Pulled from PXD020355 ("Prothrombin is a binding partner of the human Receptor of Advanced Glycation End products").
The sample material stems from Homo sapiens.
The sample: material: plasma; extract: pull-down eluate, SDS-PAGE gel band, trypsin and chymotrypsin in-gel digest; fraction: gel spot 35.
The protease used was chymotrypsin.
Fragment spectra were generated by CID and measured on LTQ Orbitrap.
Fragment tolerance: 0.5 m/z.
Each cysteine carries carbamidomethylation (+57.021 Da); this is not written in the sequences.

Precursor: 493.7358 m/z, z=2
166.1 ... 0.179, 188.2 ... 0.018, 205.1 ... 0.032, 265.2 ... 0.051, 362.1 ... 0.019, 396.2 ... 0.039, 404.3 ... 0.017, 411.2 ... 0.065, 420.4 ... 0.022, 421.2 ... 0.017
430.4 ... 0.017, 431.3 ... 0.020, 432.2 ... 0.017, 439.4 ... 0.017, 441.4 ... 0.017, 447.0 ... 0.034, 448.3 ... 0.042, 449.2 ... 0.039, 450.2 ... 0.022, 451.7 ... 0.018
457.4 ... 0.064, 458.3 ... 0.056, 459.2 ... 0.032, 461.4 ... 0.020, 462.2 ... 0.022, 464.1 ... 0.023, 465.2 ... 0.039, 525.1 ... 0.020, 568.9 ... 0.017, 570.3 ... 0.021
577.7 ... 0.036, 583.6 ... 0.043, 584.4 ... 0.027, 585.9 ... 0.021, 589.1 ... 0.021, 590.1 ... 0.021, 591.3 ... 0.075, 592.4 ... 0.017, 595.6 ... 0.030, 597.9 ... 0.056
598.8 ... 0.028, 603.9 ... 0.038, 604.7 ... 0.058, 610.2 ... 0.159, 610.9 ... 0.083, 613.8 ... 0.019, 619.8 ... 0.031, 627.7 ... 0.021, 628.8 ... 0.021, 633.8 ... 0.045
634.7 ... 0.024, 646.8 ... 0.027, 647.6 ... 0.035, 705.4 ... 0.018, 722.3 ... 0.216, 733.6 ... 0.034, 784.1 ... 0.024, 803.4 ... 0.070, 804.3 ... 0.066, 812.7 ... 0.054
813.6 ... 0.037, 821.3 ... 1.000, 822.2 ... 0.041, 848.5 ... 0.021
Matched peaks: 821.3 is b7 | 722.3 is b6 | 166.1 is y1 | 591.3 is b5 | 803.4 is b7-H2O | 265.2 is y2 | 822.2 is b7 isotope | 396.2 is y3 | 462.2 is b4 | 592.4 is b5 isotope
First choice: VFSQEMVF
Match probability: 99%
PTMs: none | Formula: C46H67N9O13S | Theoretical neutral mass: 985.4579 Da | Precursor error: -0.9 ppm | Backbone bonds with an ion: 4 of 7 | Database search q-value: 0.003 | From protein: Thrombospondin-1 (THBS1, P07996) | Residues: 1152-1159 | Organism: Homo sapiens | Order not fixed by the main ion series: V1-Q4